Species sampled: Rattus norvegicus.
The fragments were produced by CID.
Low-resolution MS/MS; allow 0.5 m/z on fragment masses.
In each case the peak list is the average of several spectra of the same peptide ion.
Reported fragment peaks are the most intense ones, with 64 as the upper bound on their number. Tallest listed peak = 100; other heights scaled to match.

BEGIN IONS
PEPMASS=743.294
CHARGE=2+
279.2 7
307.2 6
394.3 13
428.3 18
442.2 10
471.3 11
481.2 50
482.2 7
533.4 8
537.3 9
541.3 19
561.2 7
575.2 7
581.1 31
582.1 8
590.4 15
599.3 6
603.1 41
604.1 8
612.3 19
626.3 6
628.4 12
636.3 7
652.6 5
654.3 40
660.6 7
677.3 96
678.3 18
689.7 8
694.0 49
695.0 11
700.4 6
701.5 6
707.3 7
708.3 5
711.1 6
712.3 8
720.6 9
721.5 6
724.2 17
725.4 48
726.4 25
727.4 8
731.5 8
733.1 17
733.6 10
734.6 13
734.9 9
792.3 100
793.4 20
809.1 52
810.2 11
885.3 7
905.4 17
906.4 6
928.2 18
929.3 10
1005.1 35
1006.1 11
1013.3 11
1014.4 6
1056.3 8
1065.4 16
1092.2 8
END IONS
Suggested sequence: C(pyrocam)YNC(cam)LDPVSSC(cam)K (prob. 99%)
Calculated mass: 1484.5734 Da; Share of listed intensity explained: 46%; Backbone bonds with an ion: 6 of 11; Protein match: CD59 glycoprotein (Cd59, P27274); Organism: Rattus norvegicus
Identified fragments: y4 (481.2) | y6 (677.3) | y7 (792.3) | y8 (905.4) | y9 (1065.4) | y9++ (533.4) | y10++ (590.4) | b4 (581.1) | b5 (694.0) | b6 (809.1) | y4 iso1 (482.2) | b4 iso1 (582.1) | y6 iso1 (678.3) | b5 iso1 (695.0) | y7 iso1 (793.4) | b6 iso1 (810.2)